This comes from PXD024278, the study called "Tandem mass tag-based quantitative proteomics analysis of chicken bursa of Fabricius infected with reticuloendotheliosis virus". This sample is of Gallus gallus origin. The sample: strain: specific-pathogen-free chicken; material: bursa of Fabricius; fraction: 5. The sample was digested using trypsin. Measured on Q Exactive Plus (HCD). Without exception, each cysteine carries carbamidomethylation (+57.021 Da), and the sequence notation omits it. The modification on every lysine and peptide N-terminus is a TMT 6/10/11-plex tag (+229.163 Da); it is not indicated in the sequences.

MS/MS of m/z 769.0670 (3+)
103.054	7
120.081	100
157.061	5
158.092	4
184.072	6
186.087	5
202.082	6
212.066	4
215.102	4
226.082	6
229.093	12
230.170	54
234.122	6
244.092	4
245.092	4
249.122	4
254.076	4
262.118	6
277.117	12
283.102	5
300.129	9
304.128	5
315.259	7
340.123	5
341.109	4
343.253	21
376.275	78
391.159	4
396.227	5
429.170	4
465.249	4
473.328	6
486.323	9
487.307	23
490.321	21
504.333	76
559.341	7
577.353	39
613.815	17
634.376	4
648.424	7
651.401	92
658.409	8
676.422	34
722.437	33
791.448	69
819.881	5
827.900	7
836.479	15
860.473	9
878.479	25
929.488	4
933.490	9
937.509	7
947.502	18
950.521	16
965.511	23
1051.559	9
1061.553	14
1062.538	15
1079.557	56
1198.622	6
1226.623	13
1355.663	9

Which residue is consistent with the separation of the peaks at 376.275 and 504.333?
The gap equals 128.058 and corresponds to glutamine (Q), which has a residue mass of 128.059.

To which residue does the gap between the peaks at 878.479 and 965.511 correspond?
Gap: 87.032 | Match: serine (S) | Residue mass: 87.032

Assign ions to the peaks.
y1 +K = 376.28, y2 +Q = 504.33, y3 +F = 651.40, y4 +A = 722.44, y5 +N = 836.48, y6 +N = 950.52, y8^2+ +FE = 613.82, b1 +L = 343.25, b2 +F = 490.32, b3 +S = 577.35, b4 +V = 676.42, b5 +D = 791.45, b6 +S = 878.48, b7 +S = 965.51, b8 +N = 1079.56, b9 +F = 1226.62, b10 +E = 1355.66, y2-H2O = 486.32, y2-NH3 = 487.31, y3-NH3 = 634.38, y6-NH3 = 933.49, b3-H2O = 559.34, b4-H2O = 658.41, b6-H2O = 860.47, b7-H2O = 947.50, a1 = 315.26, a4 = 648.42, a8 = 1051.56, a9 = 1198.62, internal NA-CO = 158.09, internal SN-H2O = 184.07, internal NA = 186.09, internal SN = 202.08, internal VD = 215.10, internal EN-H2O = 226.08, internal NN = 229.09, internal NF-CO = 234.12, internal EN = 244.09, internal FE-CO = 249.12, internal NF = 262.12, internal FE = 277.12, internal NNA = 300.13, internal NFE = 391.16, internal ENNA = 429.17, imm F = 120.08, whole tag = 230.17

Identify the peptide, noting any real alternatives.
LFSVDSSNFENNAFQK (very strong)

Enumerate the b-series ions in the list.
b1, b2, b3, b4, b5, b6, b7, b8, b9 and b10.

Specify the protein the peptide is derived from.
diphthine methyl ester synthase (DPH5, F1P418), residues 268 to 283.

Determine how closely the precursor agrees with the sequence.
Referenced to the computed m/z of 769.0670, the error is 0.0 ppm.